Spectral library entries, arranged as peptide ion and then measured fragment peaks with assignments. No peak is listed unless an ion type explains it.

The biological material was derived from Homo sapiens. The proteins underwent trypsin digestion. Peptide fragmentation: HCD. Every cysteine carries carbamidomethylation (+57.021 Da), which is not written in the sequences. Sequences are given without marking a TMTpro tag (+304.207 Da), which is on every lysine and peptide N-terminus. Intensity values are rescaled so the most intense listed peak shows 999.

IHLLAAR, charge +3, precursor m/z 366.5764
(110.07 999) imm. H
(112.09 22) imm. R-NH3
(115.09 34) int. AA-CO
(143.08 20) int. AA
(157.13 17) int. LA-CO
(158.09 88) y1-NH3
(175.12 197) y1
(185.13 33) int. LA
(199.18 35) int. LL-CO
(223.16 36) int. HL-CO
(227.18 30) int. LL
(229.13 90) y2-NH3
(246.16 28) y2
(251.15 38) int. HL
(278.18 142) b2++
(298.21 17) int. LLA
(300.17 67) y3-NH3
(305.22 130) tag ion
(317.19 166) y3
(334.73 16) b3++
(340.71 51) y6++
(390.31 193) a1
(413.25 29) y4-NH3
(418.30 582) b1
(430.28 398) y4
(527.36 55) a2
(543.36 243) y5
(555.36 162) b2
(680.42 81) y6
Match confidence: near certain